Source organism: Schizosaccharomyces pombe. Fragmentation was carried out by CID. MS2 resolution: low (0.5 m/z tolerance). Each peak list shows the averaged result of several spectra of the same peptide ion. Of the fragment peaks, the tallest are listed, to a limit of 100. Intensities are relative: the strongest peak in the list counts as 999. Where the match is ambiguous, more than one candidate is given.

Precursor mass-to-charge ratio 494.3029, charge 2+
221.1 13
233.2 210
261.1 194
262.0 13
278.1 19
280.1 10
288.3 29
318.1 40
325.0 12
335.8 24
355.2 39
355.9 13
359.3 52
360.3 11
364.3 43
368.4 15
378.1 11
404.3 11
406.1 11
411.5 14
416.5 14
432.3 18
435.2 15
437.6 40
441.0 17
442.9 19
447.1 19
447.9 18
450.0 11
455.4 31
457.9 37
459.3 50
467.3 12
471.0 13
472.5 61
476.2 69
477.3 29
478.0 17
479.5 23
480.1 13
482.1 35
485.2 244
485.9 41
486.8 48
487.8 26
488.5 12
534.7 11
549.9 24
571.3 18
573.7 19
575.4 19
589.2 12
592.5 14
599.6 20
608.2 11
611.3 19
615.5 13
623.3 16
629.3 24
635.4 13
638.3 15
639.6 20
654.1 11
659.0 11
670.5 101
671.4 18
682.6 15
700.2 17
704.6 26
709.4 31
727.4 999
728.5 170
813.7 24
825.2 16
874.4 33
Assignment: LFGPTLALR
Confidence: very strong
Not ruled out: -
Matched intensity: 67% | From protein: Adenine phosphoribosyltransferase (apt1, O42842) | Order taken from the database: P4-T5, L8-R9
Annotation: 233.2 a(2), 261.1 b(2), 288.3 y(2), 318.1 b(3), 335.8 y(6)²⁺, 359.3 y(3), 360.3 y(3) isotope, 364.3 y(7)²⁺, 455.4 y(4)-NH3, 472.5 y(4), 485.2 p-H2O²⁺, 629.3 b(6), 670.5 y(6), 671.4 y(6) isotope, 709.4 y(7)-H2O, 727.4 y(7), 728.5 y(7) isotope, 874.4 y(8)